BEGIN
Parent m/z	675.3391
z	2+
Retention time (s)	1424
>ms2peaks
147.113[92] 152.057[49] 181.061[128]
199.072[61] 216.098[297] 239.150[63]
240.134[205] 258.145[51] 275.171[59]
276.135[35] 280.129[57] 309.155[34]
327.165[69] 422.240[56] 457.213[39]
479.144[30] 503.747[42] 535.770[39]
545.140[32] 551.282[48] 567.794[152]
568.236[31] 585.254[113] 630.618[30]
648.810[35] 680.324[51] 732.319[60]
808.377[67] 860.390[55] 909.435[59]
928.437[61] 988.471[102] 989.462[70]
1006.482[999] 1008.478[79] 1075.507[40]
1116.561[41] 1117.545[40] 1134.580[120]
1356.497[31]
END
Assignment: SQKPTQEEFQK
ID confidence: 99%
Molecular formula: C58H92N16O21
Matched intensity: 75%
Species: Entamoeba histolytica
Peaks accounted for: 147.113 is y1 | 199.072 is b2-NH3 | 216.098 is b2 | 258.145 is y2-NH3 | 275.171 is y2 | 276.135 is internal FQ | 327.165 is b3-NH3 | 422.240 is y3 | 503.747 is y8++ | 551.282 is y4 | 567.794 is y9++ | 585.254 is internal PTQEE | 680.324 is y5 | 732.319 is internal PTQEEF | 808.377 is y6 | 909.435 is y7 | 928.437 is b8 | 988.471 is y8-H2O | 989.462 is y8-NH3 | 1006.482 is y8 | 1075.507 is b9 | 1116.561 is y9-H2O | 1117.545 is y9-NH3 | 1134.580 is y9

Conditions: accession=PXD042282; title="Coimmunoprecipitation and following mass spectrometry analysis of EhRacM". Derived from Entamoeba histolytica HM-1:IMSS. The enzyme used for digestion was trypsin. The mass spectrometer was Orbitrap Fusion Lumos.